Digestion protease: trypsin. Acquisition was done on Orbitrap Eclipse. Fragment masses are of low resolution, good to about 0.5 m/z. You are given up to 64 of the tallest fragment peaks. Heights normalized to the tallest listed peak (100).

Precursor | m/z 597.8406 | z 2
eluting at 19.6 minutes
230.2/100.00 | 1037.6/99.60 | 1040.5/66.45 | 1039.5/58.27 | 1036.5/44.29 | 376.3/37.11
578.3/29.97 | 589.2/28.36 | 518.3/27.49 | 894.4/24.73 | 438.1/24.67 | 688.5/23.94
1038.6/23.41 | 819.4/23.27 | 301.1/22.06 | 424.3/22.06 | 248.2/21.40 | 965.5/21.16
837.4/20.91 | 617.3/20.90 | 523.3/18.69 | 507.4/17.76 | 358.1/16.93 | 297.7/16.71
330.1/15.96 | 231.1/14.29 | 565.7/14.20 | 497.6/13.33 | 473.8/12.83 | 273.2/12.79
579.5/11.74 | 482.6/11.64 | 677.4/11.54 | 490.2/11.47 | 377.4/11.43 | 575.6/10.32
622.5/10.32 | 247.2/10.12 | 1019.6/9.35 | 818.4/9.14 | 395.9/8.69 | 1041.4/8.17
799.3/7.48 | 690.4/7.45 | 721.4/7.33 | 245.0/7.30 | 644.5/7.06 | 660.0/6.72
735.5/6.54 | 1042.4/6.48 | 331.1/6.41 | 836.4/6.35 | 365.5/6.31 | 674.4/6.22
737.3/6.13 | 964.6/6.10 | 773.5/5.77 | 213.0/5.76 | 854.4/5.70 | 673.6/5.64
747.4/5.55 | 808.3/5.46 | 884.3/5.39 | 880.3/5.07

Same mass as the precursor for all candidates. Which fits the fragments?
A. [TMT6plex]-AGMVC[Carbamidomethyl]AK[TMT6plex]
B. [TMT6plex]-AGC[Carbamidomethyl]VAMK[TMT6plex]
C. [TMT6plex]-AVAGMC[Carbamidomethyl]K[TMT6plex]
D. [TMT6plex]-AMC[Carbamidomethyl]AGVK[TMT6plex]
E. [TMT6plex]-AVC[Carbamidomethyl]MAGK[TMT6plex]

[TMT6plex]-AGC[Carbamidomethyl]VAMK[TMT6plex], option B.

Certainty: 99%
Assignments: 376.3 = y(1), 507.4 = y(2), 578.3 = y(3), 677.4 = y(4), 837.4 = y(5), 894.4 = y(6), 301.1 = b(1), 358.1 = b(2), 518.3 = b(3), 617.3 = b(4), 688.5 = b(5), 819.4 = b(6), 273.2 = a(1), 330.1 = a(2), 490.2 = a(3), 377.4 = y(1) isotope